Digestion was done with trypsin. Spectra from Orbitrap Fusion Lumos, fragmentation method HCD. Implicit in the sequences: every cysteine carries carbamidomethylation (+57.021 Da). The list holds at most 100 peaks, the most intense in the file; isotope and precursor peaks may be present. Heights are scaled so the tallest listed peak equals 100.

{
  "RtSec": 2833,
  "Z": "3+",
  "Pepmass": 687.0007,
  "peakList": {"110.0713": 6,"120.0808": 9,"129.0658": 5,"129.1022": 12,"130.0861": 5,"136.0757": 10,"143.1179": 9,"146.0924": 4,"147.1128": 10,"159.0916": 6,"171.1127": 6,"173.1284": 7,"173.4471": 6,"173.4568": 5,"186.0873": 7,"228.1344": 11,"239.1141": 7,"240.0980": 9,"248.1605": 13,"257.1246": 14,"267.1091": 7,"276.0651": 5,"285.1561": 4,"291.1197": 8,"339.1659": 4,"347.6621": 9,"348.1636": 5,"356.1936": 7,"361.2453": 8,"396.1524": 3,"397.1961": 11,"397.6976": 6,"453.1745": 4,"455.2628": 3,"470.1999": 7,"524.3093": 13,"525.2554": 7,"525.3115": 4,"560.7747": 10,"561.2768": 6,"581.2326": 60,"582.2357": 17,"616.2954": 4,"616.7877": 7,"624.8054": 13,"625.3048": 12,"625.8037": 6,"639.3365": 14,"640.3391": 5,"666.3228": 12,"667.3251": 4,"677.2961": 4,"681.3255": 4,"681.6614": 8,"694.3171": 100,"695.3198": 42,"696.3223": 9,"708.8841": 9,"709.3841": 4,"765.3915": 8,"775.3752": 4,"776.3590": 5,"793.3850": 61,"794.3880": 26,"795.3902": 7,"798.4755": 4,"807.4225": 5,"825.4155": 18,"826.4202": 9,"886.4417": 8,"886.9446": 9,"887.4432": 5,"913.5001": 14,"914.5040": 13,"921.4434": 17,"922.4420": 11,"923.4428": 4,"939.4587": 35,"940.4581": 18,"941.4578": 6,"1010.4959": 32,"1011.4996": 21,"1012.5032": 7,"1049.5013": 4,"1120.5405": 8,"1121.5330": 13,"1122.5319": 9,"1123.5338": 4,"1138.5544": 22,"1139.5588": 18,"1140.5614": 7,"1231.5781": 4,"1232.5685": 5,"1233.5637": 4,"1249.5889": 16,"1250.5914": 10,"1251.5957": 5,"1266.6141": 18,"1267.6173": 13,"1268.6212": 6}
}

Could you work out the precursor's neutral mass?
2057.980 Da, found by subtracting 1.00728 from the m/z and multiplying the difference by 3.

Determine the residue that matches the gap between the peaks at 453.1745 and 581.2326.
The observed gap, 128.0581, agrees with the residue mass of glutamine (Q), 128.0586.

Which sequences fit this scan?
HEEGQLVQQANWDYLTK, probability 99%

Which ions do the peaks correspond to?
Imm-H = 110.07, y1-H2O = 129.10, y1-NH3 = 130.09, Imm-Y = 136.08, y1 = 147.11, Imm-W = 159.09, int(GQ) = 186.09, int(VQ) = 228.13, a2 = 239.11, y2 = 248.16, int(QQ) = 257.12, b2 = 267.11, b5++ = 291.12, b6++ = 347.66, b6++ 13C = 348.16, int(VQQ) = 356.19, y3 = 361.25, b3 = 396.15, b7++ = 397.20, b7++ 13C = 397.70, b4 = 453.17, y4 = 524.31, b9++ = 525.26, y4 13C = 525.31, b10++ = 560.77, b10++ 13C = 561.28, b5 = 581.23, b5 13C = 582.24, y10-H2O++ = 624.81, y10-H2O++ 13C = 625.30, y10-H2O++ 13C2 = 625.80, y5 = 639.34, y5 13C = 640.34, a6 = 666.32, a6 13C = 667.33, b6-NH3 = 677.30, precursor-NH3+++ = 681.33, precursor-NH3+++ 13C = 681.66, b6 = 694.32, b6 13C = 695.32, b6 13C2 = 696.32, a7 = 765.39, b7-H2O = 775.38, b7-NH3 = 776.36, b7 = 793.39, b7 13C = 794.39, b7 13C2 = 795.39, y6 = 825.42, y6 13C = 826.42, b8 = 921.44, b8 13C = 922.44, b8 13C2 = 923.44, y7 = 939.46, y7 13C = 940.46, y7 13C2 = 941.46, y8 = 1010.50, y8 13C = 1011.50, y8 13C2 = 1012.50, b9 = 1049.50, b10 = 1120.54, y9-NH3 = 1121.53, y9-NH3 13C = 1122.53, y9-NH3 13C2 = 1123.53, y9 = 1138.55, y9 13C = 1139.56, y9 13C2 = 1140.56, y10-NH3 = 1249.59, y10-NH3 13C = 1250.59, y10-NH3 13C2 = 1251.60, y10 = 1266.61, y10 13C = 1267.62, y10 13C2 = 1268.62

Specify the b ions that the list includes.
b2, b3, b4, b5, b6, b7, b8, b9 and b10.

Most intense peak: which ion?
Peak at m/z 694.3171, assigned b6: the first 6 residues (HEEGQL), charge 1+.